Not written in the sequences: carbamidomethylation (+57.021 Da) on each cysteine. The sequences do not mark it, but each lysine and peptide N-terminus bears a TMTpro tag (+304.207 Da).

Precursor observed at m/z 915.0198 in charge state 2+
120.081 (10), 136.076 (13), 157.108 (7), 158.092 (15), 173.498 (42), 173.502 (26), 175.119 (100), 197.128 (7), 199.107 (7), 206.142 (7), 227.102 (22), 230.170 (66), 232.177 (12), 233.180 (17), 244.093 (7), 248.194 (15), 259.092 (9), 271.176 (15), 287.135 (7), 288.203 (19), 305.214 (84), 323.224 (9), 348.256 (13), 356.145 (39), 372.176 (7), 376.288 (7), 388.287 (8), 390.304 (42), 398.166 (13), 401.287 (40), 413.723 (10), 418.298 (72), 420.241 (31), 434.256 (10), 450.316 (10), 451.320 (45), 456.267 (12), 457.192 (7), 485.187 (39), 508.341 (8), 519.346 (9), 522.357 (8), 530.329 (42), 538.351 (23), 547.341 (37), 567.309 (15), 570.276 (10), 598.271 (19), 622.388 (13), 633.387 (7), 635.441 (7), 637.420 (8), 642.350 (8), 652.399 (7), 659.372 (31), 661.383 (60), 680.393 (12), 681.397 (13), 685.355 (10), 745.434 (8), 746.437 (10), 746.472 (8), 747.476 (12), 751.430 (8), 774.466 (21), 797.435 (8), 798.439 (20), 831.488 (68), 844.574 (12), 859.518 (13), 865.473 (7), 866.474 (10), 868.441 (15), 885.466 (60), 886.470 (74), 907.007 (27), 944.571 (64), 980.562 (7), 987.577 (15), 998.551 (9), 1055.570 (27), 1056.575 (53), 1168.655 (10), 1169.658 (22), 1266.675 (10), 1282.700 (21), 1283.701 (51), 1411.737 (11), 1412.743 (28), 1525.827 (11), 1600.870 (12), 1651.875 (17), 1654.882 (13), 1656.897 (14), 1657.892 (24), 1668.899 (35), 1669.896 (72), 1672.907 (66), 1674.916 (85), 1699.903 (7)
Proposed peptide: LENLGIPEEELLR (prob. 0.99)
Mods: only the fixed ones | Calculated mass: 1828.0267 Da | Share of listed intensity explained: 43% | Bonds covered: 11 of 12 | Protein: Protein Dr1 (Dr1, Q5XI68) | Taxon: Rattus norvegicus | Precursor neutral mass: 1828.025 Da
Annotated peaks: 157.11 = y1-H2O+, 158.09 = y1-NH3+, 175.12 = y1+, 271.18 = y2-NH3+, 288.20 = y2+, 305.21 = cleaved tag, 356.15 = int. PEE, 372.18 = int. EEL, 390.30 = a1+, 401.29 = y3+, 418.30 = b1+, 485.19 = int. PEEE, 519.35 = a2+, 530.33 = y4+, 547.34 = b2+, 598.27 = int. PEEEL, 633.39 = a3+, 642.35 = y5-NH3+, 659.37 = y5+, 661.38 = b3+, 746.47 = a4+, 774.47 = b4+, 831.49 = b5+, 868.44 = y7-NH3+, 885.47 = y7+, 944.57 = b6+, 998.55 = y8+, 1055.57 = y9+, 1168.66 = y10+, 1282.70 = y11+, 1411.74 = y12+
Probable second peptide in the scan: DFLAGGIAAAVSK (2+), giving 451.32 = y1+, 538.35 = y2+, 567.31 = b2+, 637.42 = y3+, 680.39 = b3+, 751.43 = b4+, 865.47 = b6+

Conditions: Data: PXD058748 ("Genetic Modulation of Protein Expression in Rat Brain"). The sample was obtained from Rattus norvegicus. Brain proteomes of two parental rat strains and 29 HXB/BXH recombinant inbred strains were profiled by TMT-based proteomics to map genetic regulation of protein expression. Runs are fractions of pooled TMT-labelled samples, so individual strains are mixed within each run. Recorded for this sample: material: whole brain. The protease here was trypsin. Instrument: Orbitrap Fusion, HCD.